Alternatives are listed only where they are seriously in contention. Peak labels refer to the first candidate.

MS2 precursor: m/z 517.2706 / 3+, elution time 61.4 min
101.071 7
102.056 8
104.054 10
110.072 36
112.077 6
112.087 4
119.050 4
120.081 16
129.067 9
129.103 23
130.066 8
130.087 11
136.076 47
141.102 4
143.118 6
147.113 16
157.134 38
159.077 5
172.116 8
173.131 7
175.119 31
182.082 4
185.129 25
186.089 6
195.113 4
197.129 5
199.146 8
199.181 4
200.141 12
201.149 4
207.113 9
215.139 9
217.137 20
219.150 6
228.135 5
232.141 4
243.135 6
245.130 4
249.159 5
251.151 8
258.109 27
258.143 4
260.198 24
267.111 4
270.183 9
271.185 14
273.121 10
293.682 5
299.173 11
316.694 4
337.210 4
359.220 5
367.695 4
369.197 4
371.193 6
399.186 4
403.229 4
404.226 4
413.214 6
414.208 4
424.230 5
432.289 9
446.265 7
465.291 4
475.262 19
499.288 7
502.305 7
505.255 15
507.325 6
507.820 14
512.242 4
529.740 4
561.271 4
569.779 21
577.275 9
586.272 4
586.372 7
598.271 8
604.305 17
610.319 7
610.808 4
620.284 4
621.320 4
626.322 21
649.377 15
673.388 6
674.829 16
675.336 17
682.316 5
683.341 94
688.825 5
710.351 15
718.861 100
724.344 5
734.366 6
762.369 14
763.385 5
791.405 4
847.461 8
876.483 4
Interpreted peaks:
| m/z | ion |
|---|---|
| 175.119 | y1 +R |
| 404.226 | y3 +QT |
| 475.262 | y4 +A |
| 604.305 | y5 +E |
| 675.336 | y6 +A |
| 569.779 | y10²⁺ |
| 626.322 | y11²⁺ +L |
| 683.341 | y12²⁺ +N |
| 718.861 | y13²⁺ +A |
| 185.129 | b2 +IA |
| 299.173 | b3 +N |
| 762.369 | b7 |
| 561.271 | y10-NH3²⁺ |
| 674.829 | y12-NH3²⁺ |
| 710.351 | y13-NH3²⁺ |
| 157.134 | a2 |
| 101.071 | imm(Q) |
| 102.056 | imm(E) |
| 112.087 | imm(R-NH3) |
Match: IANLEAQLAEAQTR with a sodium ion in place of a proton (+21.982 Da); the site is not settled, 90%
Measured neutral mass: 1548.790 Da

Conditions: Proteins were cut into peptides with trypsin. Peptides were fragmented with HCD and the spectra were recorded on Q Exactive HF.